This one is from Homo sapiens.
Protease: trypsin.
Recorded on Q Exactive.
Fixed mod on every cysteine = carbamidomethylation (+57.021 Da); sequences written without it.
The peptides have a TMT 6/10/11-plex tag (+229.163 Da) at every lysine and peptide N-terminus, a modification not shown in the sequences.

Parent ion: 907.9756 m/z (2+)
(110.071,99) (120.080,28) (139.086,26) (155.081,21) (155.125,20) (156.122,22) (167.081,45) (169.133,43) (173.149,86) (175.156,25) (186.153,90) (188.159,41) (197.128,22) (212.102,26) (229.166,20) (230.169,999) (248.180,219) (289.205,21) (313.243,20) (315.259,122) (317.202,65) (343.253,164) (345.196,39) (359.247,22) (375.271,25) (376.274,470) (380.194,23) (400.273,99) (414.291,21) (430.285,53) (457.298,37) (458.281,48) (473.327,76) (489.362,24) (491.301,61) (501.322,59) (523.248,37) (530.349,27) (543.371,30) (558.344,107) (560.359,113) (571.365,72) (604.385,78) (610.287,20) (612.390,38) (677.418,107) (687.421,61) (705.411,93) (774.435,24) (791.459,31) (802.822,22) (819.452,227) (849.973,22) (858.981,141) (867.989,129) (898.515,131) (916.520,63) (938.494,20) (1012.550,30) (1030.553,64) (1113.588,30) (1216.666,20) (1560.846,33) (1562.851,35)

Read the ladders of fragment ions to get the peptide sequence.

The precursor at m/z 907.9756 with charge 2+ has a neutral mass of 1813.937 Da.

The y ladder begins at 19.018 (water plus a proton) and is read from the C-terminus:
y1 376.274: +357.256 = K(+229.16)
y2 491.301: +115.027 = D
y3 604.385: +113.084 = L/I
The gap from the last y ion to the whole peptide (MH+) is 1210.56, which corresponds to a gap, not read here

Reading the b ions from the N-terminus, with a proton (1.007) as the start:
b1 343.253: +342.246 = L/I with the terminal +229.16
b2 400.273: +57.020 = G
b3 501.322: +101.049 = T
b4 558.344: +57.022 = G
b5 705.411: +147.067 = F
b6 819.452: +114.041 = N
b8 1030.553: +211.101 = tentatively N + P, order unknown

From b 1030.553, y 604.385 and the neutral mass: 181.01 = T(+79.97)

Combined: LGTGFN[211.101]T(+79.97)LDK. These steps give only the mass of each gap. Read L as L or I.

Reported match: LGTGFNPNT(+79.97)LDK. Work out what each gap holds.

- PN: calculated 211.096, observed 211.101
Its calculated mass is 1813.938 Da, and the precursor gives 1813.937.

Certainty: confident, 99%
Peaks accounted for: 120.080 is imm. F | 212.102 is internal NP | 230.169 is whole tag | 315.259 is a1 | 343.253 is b1 | 359.247 is y1-NH3 | 376.274 is y1 | 400.273 is b2 | 473.327 is a3 | 491.301 is y2 | 501.322 is b3 | 530.349 is a4 | 558.344 is b4 | 604.385 is y3 | 677.418 is a5 | 687.421 is y4-H3PO4 | 705.411 is b5 | 791.459 is a6 | 819.452 is b6 | 858.981 is p-H3PO4++ | 1030.553 is b8 | 1113.588 is b9-H3PO4